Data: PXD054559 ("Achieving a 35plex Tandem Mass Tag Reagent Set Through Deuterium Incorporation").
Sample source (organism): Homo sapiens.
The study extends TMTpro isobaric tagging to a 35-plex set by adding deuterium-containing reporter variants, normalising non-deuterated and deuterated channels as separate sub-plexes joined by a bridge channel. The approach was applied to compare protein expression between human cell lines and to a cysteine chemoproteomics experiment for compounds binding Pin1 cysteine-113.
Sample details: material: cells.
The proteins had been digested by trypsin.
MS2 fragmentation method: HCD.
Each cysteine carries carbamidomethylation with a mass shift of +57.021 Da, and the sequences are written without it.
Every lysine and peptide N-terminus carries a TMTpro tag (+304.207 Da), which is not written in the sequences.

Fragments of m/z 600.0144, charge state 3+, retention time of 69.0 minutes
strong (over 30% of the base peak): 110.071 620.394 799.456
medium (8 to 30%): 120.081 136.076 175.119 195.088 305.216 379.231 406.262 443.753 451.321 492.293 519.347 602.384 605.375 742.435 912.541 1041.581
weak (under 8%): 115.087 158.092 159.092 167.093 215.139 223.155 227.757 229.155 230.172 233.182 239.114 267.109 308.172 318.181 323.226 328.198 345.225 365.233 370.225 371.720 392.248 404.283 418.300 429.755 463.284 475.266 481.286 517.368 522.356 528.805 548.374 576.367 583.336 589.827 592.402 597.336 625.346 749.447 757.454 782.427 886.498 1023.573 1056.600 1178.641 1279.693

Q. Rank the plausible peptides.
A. TLTHEIGHIFGLR [0.99]

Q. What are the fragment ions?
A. 110.071 = Imm-H; 620.394 = b3; 799.456 = y7; 443.753 = b5^2; 912.541 = y8; 379.231 = b4^2; 175.119 = y1; 120.081 = Imm-F; 1041.581 = y9; 492.293 = y4; 519.347 = b2; 605.375 = y5; 602.384 = b3-18; 195.088 = int. GH; 742.435 = y6; 305.216 = cleaved tag; 406.262 = b1; 308.172 = int. IGH; 1178.641 = y10; 370.225 = b4-18^2; 239.114 = int. TH; 158.092 = y1-17; 267.109 = int. HE; 345.225 = y3; 475.266 = y4-17; 886.498 = b5; 757.454 = b4; 167.093 = int. GH-28; 371.720 = y6^2; 589.827 = y10^2; 215.139 = int. LT; 528.805 = b7^2; 597.336 = b8^2; 1279.693 = y11; 592.402 = a3; 1023.573 = y9-18; 328.198 = y3-17; 1056.600 = b7; 318.181 = int. IFG; 782.427 = y7-17

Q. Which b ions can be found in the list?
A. b1, b2, b3, b4, b5, b7 and b8.

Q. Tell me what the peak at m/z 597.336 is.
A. That peak, m/z 597.336, is b8^2: the first 8 residues (TLTHEIGH), charge 2+.